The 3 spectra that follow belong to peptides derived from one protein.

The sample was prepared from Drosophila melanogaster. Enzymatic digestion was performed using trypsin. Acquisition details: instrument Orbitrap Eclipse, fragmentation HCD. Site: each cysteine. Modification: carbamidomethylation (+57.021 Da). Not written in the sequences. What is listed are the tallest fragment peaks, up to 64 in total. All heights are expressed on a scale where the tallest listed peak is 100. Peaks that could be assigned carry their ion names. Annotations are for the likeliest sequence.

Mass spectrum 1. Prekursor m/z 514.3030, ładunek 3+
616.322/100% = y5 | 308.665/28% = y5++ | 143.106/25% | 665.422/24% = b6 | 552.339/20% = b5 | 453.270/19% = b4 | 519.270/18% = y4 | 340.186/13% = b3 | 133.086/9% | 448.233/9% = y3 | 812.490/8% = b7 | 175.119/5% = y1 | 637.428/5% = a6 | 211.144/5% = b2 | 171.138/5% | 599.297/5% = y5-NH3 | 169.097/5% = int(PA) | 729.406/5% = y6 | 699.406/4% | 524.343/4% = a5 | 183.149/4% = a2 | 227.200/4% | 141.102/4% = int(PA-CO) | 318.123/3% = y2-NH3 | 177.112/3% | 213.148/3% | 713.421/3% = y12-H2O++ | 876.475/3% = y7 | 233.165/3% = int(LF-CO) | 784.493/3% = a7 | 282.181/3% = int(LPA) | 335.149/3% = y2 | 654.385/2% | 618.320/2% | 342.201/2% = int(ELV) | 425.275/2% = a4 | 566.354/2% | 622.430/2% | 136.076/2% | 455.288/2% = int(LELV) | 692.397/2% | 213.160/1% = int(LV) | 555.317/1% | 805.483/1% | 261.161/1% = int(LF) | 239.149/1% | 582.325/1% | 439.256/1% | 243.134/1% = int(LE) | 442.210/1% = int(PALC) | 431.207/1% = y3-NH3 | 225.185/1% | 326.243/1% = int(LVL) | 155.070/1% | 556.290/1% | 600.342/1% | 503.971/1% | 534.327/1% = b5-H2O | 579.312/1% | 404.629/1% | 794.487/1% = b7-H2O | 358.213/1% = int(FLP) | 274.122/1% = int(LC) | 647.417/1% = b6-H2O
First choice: PLELVLFLPALCR, 99%

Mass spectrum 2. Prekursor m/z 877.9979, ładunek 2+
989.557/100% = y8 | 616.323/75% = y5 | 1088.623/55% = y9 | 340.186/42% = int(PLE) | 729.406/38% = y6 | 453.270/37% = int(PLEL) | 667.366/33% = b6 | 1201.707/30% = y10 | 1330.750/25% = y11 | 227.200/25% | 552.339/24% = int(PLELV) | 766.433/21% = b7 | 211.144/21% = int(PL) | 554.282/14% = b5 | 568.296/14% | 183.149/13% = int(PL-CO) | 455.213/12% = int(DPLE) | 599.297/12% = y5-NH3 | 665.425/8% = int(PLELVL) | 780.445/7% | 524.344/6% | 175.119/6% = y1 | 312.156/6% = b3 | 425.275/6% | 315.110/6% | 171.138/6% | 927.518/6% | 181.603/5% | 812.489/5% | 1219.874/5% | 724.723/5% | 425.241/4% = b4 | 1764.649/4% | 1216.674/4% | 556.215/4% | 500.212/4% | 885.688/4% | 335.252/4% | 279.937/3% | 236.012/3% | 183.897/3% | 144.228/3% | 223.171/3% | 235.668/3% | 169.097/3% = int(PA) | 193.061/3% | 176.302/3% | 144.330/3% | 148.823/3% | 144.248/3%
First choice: VDPLELVLFLPALCR, 99%

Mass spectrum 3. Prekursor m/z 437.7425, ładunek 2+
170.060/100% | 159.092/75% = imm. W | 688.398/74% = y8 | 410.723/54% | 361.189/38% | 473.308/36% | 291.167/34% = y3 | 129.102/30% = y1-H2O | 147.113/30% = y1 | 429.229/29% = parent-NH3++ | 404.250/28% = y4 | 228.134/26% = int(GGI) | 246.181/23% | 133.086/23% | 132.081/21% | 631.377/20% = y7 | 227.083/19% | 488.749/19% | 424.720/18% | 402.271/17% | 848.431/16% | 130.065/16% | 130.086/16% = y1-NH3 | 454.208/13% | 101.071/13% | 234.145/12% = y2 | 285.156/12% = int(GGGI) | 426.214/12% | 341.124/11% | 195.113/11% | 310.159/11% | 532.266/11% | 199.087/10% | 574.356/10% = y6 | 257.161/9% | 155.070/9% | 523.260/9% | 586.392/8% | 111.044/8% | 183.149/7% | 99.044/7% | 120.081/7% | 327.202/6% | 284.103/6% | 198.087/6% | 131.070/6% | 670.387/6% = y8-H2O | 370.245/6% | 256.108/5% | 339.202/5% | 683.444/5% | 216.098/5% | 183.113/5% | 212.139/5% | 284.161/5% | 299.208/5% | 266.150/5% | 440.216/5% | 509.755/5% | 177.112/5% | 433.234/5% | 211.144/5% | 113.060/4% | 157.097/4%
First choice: WGGGILGSK, 99%

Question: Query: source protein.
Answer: Large ribosomal subunit protein eL8 (RpL7A, P46223).

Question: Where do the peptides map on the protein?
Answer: VDPLELVLFLPALCR (166-180), PLELVLFLPALCR (168-180), WGGGILGSK (242-250).

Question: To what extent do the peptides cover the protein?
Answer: Covered: 24 of 271 residues = 9%.